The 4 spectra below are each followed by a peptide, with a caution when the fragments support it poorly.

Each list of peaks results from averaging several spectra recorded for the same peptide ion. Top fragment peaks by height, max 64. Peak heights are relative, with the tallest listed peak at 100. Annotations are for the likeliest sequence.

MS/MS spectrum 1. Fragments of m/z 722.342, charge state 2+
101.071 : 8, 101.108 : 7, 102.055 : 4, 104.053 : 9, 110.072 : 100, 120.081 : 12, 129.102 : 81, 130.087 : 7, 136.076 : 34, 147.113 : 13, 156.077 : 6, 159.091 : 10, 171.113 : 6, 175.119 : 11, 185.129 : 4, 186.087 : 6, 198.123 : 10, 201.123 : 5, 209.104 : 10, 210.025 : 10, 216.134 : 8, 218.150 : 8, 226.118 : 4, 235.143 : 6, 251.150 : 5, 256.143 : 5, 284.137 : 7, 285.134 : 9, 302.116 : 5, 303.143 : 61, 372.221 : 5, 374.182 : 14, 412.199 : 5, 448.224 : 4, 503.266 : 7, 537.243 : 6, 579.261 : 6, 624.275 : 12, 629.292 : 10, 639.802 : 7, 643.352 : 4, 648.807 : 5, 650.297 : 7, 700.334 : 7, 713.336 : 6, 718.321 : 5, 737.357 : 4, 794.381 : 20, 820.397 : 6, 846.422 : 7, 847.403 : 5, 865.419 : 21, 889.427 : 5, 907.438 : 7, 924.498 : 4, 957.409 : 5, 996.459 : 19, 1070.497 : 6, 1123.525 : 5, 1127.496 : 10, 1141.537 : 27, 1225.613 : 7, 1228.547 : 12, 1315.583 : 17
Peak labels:
- y2 +HF, 303.14
- y3 +A, 374.18
- y4 +Y, 537.24
- y5 +S, 624.28
- y6 +L, 737.36
- y7 +G, 794.38
- y8 +A, 865.42
- y9 +M, 996.46
- y10 +M, 1127.50
- y11 +T, 1228.55
- y12 +S, 1315.58
- b2 +KS, 216.13
- b4 +TM, 448.22
- b5 +M, 579.26
- b6 +A, 650.30
- b8 +GL, 820.40
- b9 +S, 907.44
- b10 +Y, 1070.50
- b11 +A, 1141.54
- b12^2 +H, 639.80
- y2-18, 285.13
- y8-18, 847.40
- b2-18, 198.12
- b9-18, 889.43
- b11-18, 1123.53
- a1, 101.11
- precursor-18^2, 713.34
- internal GL, 171.11
- internal LS, 201.12
- internal AH, 209.10
- immonium M, 104.05
- immonium H, 110.07
- immonium F, 120.08
- immonium Y, 136.08
Proposed peptides:
  KSTMMAGLSYAHF (0.99)
Mods: none | Molecular formula: C64H98N16O18S2 | Intensity explained: 65%

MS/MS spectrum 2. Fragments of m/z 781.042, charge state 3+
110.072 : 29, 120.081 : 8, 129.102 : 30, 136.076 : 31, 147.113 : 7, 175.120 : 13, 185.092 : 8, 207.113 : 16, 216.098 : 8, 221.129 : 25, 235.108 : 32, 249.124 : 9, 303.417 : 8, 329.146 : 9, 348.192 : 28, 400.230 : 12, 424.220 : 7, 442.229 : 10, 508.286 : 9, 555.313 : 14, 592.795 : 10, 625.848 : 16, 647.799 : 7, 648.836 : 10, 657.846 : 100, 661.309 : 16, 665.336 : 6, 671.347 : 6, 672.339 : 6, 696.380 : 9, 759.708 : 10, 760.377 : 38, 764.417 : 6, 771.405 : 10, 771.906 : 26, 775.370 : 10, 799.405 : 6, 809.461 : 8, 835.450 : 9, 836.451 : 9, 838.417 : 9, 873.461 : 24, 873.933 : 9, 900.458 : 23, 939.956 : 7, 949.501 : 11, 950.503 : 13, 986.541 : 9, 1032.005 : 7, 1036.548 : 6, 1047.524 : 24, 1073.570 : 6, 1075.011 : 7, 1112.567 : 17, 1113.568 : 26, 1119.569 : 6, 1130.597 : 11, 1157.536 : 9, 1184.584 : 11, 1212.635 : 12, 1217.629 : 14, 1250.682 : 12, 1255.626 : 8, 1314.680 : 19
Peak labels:
- y1 +R, 175.12
- y4 +GYL, 508.29
- y5 +Y, 671.35
- y6 +Q, 799.41
- y7 +T, 900.46
- y8 +F, 1047.52
- y9 +H, 1184.58
- y9^2, 592.80
- y10 +A, 1255.63
- y14^2, 838.42
- y15^2 +A, 873.93
- b11, 1157.54
- b12^2 +H, 647.80
- b19-18^2, 1075.01
- precursor-64^3, 759.71
- precursor-17^3, 775.37
- immonium H, 110.07
- immonium F, 120.08
- immonium Y, 136.08
Proposed peptides:
  KSTM[Oxidation]MAGLSYAHFTQYGYLR (0.50)
  KSTMM[Oxidation]AGLSYAHFTQYGYLR (0.45)

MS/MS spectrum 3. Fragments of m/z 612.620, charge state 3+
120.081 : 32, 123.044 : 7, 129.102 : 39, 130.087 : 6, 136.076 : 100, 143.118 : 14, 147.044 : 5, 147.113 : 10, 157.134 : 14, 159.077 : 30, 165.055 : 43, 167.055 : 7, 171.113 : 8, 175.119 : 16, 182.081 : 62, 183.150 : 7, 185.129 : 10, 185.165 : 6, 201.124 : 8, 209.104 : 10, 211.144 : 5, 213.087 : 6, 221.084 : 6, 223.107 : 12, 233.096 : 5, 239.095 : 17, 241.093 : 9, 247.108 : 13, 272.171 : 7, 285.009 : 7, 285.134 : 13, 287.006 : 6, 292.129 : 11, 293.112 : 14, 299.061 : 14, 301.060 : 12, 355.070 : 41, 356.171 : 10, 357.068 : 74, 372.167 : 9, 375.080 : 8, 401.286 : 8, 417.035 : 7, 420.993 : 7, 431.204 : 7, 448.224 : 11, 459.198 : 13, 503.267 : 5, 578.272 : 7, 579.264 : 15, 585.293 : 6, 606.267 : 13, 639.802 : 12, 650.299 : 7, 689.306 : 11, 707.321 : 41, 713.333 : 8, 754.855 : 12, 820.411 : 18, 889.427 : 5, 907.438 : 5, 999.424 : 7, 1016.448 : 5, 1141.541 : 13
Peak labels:
- y1 +Y, 182.08
- y8, 1016.45
- b4, 448.22
- b5 +M, 579.26
- b6 +A, 650.30
- b7 +G, 707.32
- b8 +L, 820.41
- b9 +S, 907.44
- b11 +YA, 1141.54
- b12^2 +H, 639.80
- b13^2 +F, 713.33
- y2-18, 292.13
- y2-17, 293.11
- y8-17, 999.42
- b7-18, 689.31
- b9-18, 889.43
- b14-18^2, 754.86
- internal AHF, 356.17
- internal YAH, 372.17
- internal SYAH, 459.20
- immonium F, 120.08
- immonium Y, 136.08
Proposed peptides:
  KSTMMAGLSYAHFTQY (0.99)
Mods: none | Molecular formula: C82H122N20O24S2 | Intensity explained: 43%

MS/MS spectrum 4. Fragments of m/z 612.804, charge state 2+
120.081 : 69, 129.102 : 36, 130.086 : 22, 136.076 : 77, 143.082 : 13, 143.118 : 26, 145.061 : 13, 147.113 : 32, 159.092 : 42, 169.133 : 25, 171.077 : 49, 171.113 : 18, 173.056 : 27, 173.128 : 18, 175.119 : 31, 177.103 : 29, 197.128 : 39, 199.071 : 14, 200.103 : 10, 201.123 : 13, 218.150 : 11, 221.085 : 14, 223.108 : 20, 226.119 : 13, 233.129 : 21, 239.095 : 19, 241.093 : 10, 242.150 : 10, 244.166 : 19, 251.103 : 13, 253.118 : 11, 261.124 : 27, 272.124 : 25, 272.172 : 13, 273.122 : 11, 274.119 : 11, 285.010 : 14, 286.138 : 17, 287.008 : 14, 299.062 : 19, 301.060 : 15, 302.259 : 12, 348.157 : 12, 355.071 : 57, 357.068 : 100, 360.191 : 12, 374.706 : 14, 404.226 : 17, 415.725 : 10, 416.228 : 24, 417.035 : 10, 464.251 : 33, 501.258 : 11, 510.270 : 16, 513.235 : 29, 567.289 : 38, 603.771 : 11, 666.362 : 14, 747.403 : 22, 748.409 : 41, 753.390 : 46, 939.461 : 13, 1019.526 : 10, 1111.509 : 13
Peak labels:
- y1 +R, 175.12
- y4 +GTA, 404.23
- y5 +Y, 567.29
- y6 +V, 666.36
- y7 +S, 753.39
- y8 +W, 939.46
- y10 +GD, 1111.51
- b2 +LG, 171.11
- b3 +D, 286.14
- a2, 143.12
- immonium Y, 136.08
- immonium W, 159.09
Proposed peptides:
  LGDWSVYGTAR (0.99)
Mods: none | Molecular formula: C55H81N15O17 | Intensity explained: 24%

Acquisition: Biological source: Escherichia coli. Which fragmentation method? HCD.